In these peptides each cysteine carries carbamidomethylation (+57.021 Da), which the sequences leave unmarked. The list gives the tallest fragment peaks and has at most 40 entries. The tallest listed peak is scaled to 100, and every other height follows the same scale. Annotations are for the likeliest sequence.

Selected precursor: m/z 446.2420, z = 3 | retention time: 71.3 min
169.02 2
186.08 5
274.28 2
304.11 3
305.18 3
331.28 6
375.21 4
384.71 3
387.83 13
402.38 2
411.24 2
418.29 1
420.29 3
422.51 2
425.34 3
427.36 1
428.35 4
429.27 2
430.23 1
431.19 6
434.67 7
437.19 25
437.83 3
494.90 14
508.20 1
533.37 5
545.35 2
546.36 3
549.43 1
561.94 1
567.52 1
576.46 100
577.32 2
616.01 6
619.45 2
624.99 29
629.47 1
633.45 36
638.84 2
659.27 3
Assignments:
y3 305.18
y4 420.29
y5 533.37
y7++ 387.83
y8++ 437.19
y9++ 494.90
y10++ 576.46
y11++ 633.45
b2 186.08
Call: ANYDVLKLDGTK
Estimated confidence: 99%
Mods: none
Monoisotopic mass: 1335.7034 Da
Explained intensity: 65%
Bonds covered: 8 of 11
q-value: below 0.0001
From protein: Large ribosomal subunit protein uL4 (rplD, A6QJ91)
Protein positions: 2-13
Organism: Staphylococcus aureus

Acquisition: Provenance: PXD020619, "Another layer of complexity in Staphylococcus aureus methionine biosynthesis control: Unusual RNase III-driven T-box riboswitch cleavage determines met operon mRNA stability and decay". Organism: Staphylococcus aureus subsp. aureus str. Newman. Enzyme used for proteolysis: trypsin. Dissociation method: CID. Expect fragment mass errors of up to 0.5 m/z.